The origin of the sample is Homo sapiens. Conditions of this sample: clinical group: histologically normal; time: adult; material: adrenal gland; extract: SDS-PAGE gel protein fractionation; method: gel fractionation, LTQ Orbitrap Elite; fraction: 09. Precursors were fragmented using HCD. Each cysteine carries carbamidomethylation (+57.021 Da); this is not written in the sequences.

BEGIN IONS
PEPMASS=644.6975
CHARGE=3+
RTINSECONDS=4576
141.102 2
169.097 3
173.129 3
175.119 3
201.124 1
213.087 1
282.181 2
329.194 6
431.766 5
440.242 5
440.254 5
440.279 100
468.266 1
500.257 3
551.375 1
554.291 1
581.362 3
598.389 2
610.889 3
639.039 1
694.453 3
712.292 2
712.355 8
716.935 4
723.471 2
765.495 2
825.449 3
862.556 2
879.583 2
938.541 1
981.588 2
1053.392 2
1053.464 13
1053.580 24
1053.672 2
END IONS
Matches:
#1 GATNRPDIIDPAILRPGR - more likely than not, 75%
#2 GATNRPDLLDPALLRPGR - less likely, 15%
Neutral mass: 1931.071 Da
Marked peaks for the first candidate:
internal PA-CO: 141.10
internal PA: 169.10
y1: 175.12
internal PD: 213.09
internal PAI: 282.18
y3: 329.19
y8-NH3 2+: 431.77
y8 2+: 440.28
y4-NH3: 468.27
b5: 500.26